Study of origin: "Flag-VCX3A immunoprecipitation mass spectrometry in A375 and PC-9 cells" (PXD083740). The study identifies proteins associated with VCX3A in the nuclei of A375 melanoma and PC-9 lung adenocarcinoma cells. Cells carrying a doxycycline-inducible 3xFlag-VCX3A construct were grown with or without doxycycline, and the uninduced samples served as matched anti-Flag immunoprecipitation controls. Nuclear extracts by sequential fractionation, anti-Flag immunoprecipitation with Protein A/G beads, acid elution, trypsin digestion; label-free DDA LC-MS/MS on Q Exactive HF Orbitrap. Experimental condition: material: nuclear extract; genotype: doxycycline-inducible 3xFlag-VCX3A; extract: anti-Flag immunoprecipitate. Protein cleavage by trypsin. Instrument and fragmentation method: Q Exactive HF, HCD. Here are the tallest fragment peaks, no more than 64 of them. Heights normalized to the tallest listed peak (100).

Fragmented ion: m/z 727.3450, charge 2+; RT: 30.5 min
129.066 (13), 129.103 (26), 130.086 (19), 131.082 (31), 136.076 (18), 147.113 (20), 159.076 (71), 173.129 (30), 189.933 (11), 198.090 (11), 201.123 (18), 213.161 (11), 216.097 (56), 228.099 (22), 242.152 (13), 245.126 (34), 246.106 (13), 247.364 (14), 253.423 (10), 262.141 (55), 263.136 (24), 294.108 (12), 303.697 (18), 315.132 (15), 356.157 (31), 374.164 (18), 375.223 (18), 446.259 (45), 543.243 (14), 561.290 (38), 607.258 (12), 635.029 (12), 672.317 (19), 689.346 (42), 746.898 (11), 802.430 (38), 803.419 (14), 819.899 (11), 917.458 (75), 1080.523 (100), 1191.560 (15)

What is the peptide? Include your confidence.
TGSQYDIQDAIDK - near certain

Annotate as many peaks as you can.
147.11	y1
262.14	y2
375.22	y3
446.26	y4
561.29	y5
689.35	y6
802.43	y7
917.46	y8
1080.52	y9
159.08	b2
246.11	b3
374.16	b4
129.10	y1-18
130.09	y1-17
672.32	y6-17
1191.56	y10-17
228.10	b3-18
356.16	b4-18
131.08	a2
216.10	int. SQ
315.13	int. QDA
136.08	Imm-Y

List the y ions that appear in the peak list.
y1, y2, y3, y4, y5, y6, y7, y8 and y9.